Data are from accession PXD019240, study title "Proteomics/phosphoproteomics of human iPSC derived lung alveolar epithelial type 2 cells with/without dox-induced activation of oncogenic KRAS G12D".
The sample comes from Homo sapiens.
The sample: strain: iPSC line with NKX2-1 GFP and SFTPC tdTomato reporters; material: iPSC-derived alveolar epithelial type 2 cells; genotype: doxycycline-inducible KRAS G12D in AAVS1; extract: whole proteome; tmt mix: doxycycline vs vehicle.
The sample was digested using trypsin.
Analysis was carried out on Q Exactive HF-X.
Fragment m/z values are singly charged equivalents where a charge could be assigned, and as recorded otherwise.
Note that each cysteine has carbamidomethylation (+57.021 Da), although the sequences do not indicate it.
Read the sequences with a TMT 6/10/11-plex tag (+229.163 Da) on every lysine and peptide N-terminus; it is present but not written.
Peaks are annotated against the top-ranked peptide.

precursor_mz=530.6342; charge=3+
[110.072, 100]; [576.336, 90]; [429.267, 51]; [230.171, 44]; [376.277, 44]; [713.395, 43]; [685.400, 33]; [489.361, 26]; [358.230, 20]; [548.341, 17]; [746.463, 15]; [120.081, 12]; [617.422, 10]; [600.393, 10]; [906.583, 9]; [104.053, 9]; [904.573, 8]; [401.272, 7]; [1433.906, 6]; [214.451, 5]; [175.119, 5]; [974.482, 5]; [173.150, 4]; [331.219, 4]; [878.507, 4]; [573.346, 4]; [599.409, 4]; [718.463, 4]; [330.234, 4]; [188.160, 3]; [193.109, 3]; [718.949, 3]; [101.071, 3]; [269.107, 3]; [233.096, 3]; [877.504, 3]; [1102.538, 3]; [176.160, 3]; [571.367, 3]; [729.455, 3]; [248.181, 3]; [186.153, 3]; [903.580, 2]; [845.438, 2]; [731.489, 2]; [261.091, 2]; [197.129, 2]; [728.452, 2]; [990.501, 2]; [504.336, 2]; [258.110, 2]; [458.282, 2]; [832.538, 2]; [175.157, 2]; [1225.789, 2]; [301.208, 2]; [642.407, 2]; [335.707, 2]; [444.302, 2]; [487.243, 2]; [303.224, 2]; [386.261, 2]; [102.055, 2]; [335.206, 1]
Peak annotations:
376.277: y1 +K
489.361: y2 +L
617.422: y3 +Q
746.463: y4 +E
877.504: y5 +M
358.230: b1 +Q
429.267: b2 +A
576.336: b3 +F
713.395: b4 +H
487.243: b6 2+ +ME
599.409: y3-H2O
600.393: y3-NH3
728.452: y4-H2O
330.234: a1
401.272: a2
548.341: a3
685.400: a4
233.096: int(ME-CO)
258.110: int(EQ)
261.091: int(ME)
269.107: int(HM)
101.071: immonium Q
102.055: immonium E
104.053: immonium M
110.072: immonium H
120.081: immonium F
230.171: whole tag
Rank 1: QAFHMEQLK
ID confidence: 0.99
Other possibilities: none in contention
Mass error: +0.4 ppm | Bond coverage: 8 of 8 | Residues the ladder does not order: none